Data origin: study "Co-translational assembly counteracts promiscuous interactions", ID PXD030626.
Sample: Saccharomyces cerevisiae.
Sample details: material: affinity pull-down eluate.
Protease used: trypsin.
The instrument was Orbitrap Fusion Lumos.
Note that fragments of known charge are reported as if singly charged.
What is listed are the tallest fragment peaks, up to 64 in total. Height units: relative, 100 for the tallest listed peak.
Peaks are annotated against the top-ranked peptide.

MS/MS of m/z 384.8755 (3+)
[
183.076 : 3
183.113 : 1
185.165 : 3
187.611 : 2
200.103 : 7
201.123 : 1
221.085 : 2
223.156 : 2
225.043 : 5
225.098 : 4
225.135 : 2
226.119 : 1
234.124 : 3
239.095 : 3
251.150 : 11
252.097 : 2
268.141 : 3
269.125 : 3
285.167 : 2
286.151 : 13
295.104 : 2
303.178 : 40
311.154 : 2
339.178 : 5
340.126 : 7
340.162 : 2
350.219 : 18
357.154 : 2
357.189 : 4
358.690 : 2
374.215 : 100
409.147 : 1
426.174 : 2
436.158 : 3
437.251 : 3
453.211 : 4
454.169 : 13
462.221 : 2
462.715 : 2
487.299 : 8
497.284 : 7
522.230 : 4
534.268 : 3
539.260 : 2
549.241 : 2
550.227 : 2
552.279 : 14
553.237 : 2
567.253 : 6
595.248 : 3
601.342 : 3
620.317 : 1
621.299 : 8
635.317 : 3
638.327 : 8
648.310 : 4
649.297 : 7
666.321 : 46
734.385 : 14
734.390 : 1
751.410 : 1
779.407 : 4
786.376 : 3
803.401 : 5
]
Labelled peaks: 303.178 y2 +QR; 374.215 y3 +A; 187.611 y3(2+); 487.299 y4 +I; 601.342 y5 +N; 358.690 y6(2+) +D; 803.401 y7 +S; 350.219 b3 +VLH; 437.251 b4 +S; 552.279 b5 +D; 666.321 b6 +N; 779.407 b7 +I; 285.167 y2-H2O; 286.151 y2-NH3; 357.189 y3-NH3; 786.376 y7-NH3; 462.221 y8-NH3(2+); 534.268 b5-H2O; 648.310 b6-H2O; 649.297 b6-NH3; 185.165 a2; 638.327 a6; 751.410 a7; 200.103 int(AQ); 223.156 int(LH-CO); 225.098 int(HS); 251.150 int(LH); 340.126 int(HSD); 453.211 int(LHSD); 454.169 int(HSDN)
Leading candidate: VLHSDNIAQR, confident
Mods: none; Chemical formula: C48H81N17O16; Theoretical neutral mass: 1151.6047 Da; Intensity explained: 77%; Backbone bonds with an ion: 6 of 9; Neutral mass: 1151.605 Da